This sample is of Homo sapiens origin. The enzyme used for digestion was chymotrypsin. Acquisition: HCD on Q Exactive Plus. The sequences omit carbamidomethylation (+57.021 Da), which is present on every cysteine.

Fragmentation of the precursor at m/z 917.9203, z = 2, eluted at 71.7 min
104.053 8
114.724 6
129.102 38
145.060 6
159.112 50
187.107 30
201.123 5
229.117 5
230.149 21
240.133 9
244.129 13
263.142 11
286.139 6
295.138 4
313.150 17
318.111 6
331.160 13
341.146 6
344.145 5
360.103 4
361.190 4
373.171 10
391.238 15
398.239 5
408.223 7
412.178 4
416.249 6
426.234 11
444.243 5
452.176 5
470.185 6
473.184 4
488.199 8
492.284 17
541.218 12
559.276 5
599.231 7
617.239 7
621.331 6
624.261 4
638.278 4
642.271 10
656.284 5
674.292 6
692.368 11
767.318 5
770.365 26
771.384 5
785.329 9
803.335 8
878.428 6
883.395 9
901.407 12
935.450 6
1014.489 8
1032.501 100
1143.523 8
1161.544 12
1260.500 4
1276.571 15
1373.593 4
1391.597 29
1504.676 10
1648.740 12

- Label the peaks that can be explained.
  y2+ (263.142) | y3+ (391.238) | y4+ (492.284) | y5+ (621.331) | y6+ (692.368) | y8+ (878.428) | y9+ (935.450) | y10+ (1032.501) | y11+ (1161.544) | y12+ (1276.571) | y13+ (1391.597) | y14+ (1504.676) | y16+ (1648.740) | b2+ (187.107) | b3+ (244.129) | b4+ (331.160) | b5+ (444.243) | b6+ (559.276) | b7+ (674.292) | b8+ (803.335) | y10-H2O+ (1014.489) | y11-H2O+ (1143.523) | y13-H2O+ (1373.593) | b4-H2O+ (313.150) | b5-H2O+ (426.234) | b7-H2O+ (656.284) | b8-H2O+ (785.329) | a2+ (159.112) | a5+ (416.249) | int(GS) (145.060) | int(SL) (201.123) | int(LD) (229.117) | int(TK) (230.149) | int(EPGG) (341.146) | int(LDD) (344.145) | int(DDE) (360.103) | int(TKM) (361.190) | int(GSLD) (373.171) | int(LDDE) (473.184) | Imm-M (104.053)

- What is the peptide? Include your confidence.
  * SVGSLDDEPGGEAETKML, probability 0.99

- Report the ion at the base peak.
  The peak at m/z 1032.501 is y10+: the last 10 residues (PGGEAETKML), charge 1+.

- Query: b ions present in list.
  b2, b3, b4, b5, b6, b7 and b8.

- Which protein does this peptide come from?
  Elongation factor Ts, mitochondrial (TSFM, P43897), residues 267 to 284.